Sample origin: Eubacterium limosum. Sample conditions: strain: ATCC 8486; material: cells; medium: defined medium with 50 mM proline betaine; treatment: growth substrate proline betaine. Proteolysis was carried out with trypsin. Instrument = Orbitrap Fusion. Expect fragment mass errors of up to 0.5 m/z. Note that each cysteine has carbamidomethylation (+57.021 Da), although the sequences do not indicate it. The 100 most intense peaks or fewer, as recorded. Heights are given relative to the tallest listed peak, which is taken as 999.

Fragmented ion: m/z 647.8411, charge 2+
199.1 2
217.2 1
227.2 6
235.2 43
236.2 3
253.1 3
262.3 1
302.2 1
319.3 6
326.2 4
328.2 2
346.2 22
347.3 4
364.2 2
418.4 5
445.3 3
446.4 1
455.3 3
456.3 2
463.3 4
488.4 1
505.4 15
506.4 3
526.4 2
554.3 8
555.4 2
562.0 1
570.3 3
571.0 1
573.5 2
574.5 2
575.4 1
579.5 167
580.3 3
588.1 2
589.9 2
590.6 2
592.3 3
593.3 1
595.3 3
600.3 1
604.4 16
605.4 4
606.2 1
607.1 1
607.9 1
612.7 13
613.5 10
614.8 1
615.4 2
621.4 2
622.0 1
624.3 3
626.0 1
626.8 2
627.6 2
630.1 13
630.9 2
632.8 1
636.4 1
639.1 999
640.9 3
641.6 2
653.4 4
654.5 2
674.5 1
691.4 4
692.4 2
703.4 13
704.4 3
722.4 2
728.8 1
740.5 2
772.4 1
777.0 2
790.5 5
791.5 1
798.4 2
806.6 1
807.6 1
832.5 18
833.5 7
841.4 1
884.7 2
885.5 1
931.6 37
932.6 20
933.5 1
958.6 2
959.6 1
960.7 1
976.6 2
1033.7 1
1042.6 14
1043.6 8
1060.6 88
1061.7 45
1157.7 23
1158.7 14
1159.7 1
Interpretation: HPEVEVVSVGSR - confident, 99%
Chemical formula: C55H91N17O19
Monoisotopic mass: 1293.6677 Da
Share of listed intensity explained: 83%
Cleavages seen: 3 of 11
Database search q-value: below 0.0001
Taxon: Eubacterium limosum
Measured neutral mass: 1293.668 Da
Residues the ladder does not order: V4-R12
Assigned peaks:
235.2	b2
346.2	b3-H2O
579.5	y11++
639.1	p-H2O++
931.6	y9
932.6	y9 M+1
1060.6	y10
1061.7	y10 M+1
1157.7	y11
1158.7	y11 M+1